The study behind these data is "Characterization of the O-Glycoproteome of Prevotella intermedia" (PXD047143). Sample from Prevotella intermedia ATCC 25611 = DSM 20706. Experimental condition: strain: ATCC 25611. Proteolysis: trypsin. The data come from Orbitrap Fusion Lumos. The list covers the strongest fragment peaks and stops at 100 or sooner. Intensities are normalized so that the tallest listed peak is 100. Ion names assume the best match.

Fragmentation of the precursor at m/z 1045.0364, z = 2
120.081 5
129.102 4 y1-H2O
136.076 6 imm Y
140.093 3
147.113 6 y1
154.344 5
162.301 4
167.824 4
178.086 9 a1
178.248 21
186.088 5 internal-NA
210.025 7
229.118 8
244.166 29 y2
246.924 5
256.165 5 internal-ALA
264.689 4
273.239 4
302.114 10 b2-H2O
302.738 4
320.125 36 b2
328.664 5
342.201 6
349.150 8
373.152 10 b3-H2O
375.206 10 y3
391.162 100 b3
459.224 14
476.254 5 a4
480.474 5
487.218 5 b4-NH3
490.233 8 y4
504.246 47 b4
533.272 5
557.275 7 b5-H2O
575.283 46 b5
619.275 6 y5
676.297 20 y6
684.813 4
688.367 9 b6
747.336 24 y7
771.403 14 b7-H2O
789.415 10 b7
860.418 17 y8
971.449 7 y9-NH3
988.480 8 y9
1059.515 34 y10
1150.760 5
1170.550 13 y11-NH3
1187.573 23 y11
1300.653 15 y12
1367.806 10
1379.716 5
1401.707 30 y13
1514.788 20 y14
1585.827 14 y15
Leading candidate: (+42.01)-YNALALTLQAQIAGEDMPK (confidence 0.80)